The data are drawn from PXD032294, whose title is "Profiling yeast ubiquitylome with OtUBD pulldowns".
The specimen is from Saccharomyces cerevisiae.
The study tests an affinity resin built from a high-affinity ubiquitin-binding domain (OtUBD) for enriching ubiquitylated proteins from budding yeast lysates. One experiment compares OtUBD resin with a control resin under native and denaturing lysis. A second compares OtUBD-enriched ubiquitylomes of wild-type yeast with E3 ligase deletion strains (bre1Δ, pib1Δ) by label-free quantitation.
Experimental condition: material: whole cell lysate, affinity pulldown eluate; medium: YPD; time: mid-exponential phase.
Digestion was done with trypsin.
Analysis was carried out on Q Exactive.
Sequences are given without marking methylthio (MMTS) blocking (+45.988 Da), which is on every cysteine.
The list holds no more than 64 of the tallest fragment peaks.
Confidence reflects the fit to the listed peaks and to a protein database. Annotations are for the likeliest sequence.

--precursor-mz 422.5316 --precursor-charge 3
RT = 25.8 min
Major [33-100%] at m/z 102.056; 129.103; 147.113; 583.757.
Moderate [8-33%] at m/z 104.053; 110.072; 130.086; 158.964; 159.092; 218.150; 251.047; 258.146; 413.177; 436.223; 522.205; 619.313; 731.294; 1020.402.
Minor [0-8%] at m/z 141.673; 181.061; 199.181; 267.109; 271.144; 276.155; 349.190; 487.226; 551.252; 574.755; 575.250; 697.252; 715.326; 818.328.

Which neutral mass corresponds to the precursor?
Take the m/z, subtract 1.00728, multiply what remains by 3, and you get 1264.573 Da.

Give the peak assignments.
[(102.056, "E immonium"), (104.053, "M immonium"), (129.103, "y1-H2O+"), (130.086, "y1-NH3+"), (147.113, "y1+"), (218.150, "y2+"), (349.190, "y3+"), (436.223, "y4+"), (487.226, "internal SREN"), (551.252, "y5+"), (574.755, "y10-H2O++"), (575.250, "y10-NH3++"), (583.757, "y10++")]

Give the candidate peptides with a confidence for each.
VSRENEDSMAK
ID confidence: 99%

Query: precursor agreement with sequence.
theoretical_mz=422.5312; error=+1.0 ppm.

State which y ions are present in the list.
y1, y2, y3, y4, y5 and y10.

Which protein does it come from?
Eukaryotic translation initiation factor 3 subunit C (NIP1, P32497), residues 205 to 215.